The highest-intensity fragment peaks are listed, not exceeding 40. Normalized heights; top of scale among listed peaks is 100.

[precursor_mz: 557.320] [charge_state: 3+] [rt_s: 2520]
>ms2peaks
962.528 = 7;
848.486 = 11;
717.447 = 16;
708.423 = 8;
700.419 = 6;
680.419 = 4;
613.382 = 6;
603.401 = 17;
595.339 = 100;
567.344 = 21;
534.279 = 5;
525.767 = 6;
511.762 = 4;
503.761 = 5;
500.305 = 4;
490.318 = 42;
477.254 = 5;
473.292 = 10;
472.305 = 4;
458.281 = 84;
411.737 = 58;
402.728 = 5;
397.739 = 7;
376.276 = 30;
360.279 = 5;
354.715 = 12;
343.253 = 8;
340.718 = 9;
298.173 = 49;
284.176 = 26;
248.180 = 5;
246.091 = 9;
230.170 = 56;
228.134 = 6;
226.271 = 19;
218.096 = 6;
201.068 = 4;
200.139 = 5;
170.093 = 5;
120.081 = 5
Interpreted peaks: 376.276 -> y1, 490.318 -> y2, 603.401 -> y3, 717.447 -> y4, 848.486 -> y5, 962.528 -> y6, 343.253 -> b1, 458.281 -> b2, 595.339 -> b3, 298.173 -> b3++, 708.423 -> b4, 354.715 -> b4++, 411.737 -> b5++, 477.254 -> b6++, 534.279 -> b7++, 472.305 -> y2-H2O, 473.292 -> y2-NH3, 700.419 -> y4-NH3, 402.728 -> b5-H2O++, 525.767 -> b7-NH3++, 567.344 -> a3, 200.139 -> internal IN-CO, 218.096 -> internal NM-CO, 228.134 -> internal IN, 246.091 -> internal NM, 230.170 -> whole tag
Candidate: [+229.1629]-LDHINMNLNK[+229.1629]
Chance of being right: 99%
Other contenders: none
PTMs: a TMT 6/10/11-plex tag on the N-terminus and a TMT 6/10/11-plex tag on K10
Cleavages seen: 9 of 9
From protein: Erbin (ERBIN, Q96RT1)
Taxon: Homo sapiens
Precursor neutral mass: 1668.938 Da
Residues the ladder does not order: none

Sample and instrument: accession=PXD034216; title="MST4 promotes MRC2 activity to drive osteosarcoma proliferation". Sample origin: Homo sapiens. Recorded for this sample: strain: SaOS-2; material: osteosarcoma cells; tmt mix: MST4 overexpression and empty vector control, three replicates each. Cleaved with trypsin. How were the spectra acquired? On Orbitrap Fusion, using HCD.